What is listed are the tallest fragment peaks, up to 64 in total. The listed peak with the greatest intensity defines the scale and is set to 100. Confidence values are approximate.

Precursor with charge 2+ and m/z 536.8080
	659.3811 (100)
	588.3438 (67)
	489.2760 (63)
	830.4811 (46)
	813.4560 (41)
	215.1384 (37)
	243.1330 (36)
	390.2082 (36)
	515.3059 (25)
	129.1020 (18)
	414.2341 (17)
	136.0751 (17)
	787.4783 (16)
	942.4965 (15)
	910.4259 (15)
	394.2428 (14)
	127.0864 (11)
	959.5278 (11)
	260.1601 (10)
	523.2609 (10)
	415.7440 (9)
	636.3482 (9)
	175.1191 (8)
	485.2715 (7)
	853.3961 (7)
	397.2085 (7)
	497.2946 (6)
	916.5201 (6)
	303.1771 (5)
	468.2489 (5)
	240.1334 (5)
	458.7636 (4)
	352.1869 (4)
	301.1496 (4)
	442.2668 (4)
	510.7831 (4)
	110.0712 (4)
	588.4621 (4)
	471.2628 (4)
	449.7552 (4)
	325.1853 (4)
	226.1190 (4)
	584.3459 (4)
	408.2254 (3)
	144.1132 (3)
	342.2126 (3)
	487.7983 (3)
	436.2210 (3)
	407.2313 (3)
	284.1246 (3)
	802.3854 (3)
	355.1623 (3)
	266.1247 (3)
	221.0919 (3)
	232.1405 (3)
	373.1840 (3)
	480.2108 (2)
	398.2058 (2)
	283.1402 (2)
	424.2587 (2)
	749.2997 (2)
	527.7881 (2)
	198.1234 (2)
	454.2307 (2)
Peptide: IEK(carb)AVVSQR
Probability correct: 90%
Elemental formula: C45H81N15O15; Calculated monoisotopic mass: 1071.6037 Da; Error: -2.1 ppm; Bonds covered: 8 of 8; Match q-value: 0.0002; From protein: Endoplasmin (HSP90B1, P14625); Position in protein: 631-639; Protein's organism: Homo sapiens; Measured neutral mass: 1071.601 Da; Residues the ladder does not order: none
Matched peaks: 175.1191 -> y1+; 215.1384 -> a2+; 243.1330 -> b2+; 283.1402 -> EK(carb)-H2O internal; 301.1496 -> EK(carb) internal; 303.1771 -> y2+; 342.2126 -> b6++; 373.1840 -> y3-NH3+; 390.2082 -> y3+; 397.2085 -> b3-NH3+; 407.2313 -> y7-NH3++; 414.2341 -> b3+; 415.7440 -> y7++; 449.7552 -> b8++; 468.2489 -> b4-NH3+; 471.2628 -> y4-H2O+; 485.2715 -> b4+; 489.2760 -> y4+; 584.3459 -> b5+; 588.3438 -> y5+; 659.3811 -> y6+; 813.4560 -> y7-NH3+; 830.4811 -> y7+; 942.4965 -> y8-NH3+; 959.5278 -> y8+

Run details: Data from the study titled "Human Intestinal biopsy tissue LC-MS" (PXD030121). Sampled organism(s): Homo sapiens. Experimental condition: material: colon biopsy tissue; clinical group: severe ulcerative colitis; treatment: none (no infliximab history). Proteolysis was carried out with trypsin. Instrument: Orbitrap Exploris 480, HCD.